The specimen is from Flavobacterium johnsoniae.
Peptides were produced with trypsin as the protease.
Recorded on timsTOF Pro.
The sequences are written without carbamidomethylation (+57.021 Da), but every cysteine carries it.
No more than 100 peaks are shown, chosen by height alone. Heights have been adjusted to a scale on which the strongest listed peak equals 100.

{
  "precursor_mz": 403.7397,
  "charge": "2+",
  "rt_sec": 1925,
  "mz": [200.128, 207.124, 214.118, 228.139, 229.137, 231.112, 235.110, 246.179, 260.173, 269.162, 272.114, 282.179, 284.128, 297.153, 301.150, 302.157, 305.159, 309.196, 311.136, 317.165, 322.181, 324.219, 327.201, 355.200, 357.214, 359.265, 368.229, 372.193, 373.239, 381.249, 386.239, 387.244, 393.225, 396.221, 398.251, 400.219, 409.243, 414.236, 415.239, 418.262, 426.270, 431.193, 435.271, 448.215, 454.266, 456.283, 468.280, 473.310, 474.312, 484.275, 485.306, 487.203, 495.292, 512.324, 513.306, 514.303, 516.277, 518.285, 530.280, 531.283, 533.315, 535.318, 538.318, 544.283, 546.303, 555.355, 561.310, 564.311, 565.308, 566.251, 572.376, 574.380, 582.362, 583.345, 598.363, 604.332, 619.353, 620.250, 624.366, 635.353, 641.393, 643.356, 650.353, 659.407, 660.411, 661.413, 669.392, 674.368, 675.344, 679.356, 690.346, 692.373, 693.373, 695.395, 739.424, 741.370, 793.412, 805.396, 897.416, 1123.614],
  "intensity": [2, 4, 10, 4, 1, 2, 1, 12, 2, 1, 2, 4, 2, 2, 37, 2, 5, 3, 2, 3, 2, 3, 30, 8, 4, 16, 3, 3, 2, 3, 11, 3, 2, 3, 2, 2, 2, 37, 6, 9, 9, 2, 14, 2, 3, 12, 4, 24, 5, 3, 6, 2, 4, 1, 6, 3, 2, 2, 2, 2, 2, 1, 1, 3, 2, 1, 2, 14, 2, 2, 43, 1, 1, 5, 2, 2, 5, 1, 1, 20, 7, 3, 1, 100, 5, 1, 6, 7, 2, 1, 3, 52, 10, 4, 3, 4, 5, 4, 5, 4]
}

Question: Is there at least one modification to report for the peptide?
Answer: No modification to report.

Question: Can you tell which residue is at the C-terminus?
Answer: The residue is lysine (K).

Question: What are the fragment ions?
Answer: 235.110 b2, 246.179 y2, 301.150 internal SVN, 327.201 internal VNL, 359.265 y3, 414.236 internal SVNL, 415.239 internal SVNL iso1, 426.270 internal VNLV, 431.193 b4-17, 448.215 b4, 456.283 y4-17, 473.310 y4, 474.312 y4 iso1, 544.283 b5-17, 555.355 y5-17, 561.310 b5, 572.376 y5, 641.393 y6-18, 643.356 b6-17, 659.407 y6, 660.411 y6 iso1, 661.413 y6 iso2

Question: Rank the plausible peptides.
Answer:
  FSVNLVK | near certain
Another precursor seems to contribute: LGAELFR, 2+, precursor 403.23. Ions: 435.271 y3, 484.275 b5, 564.311 y4, 635.353 y5, 692.373 y6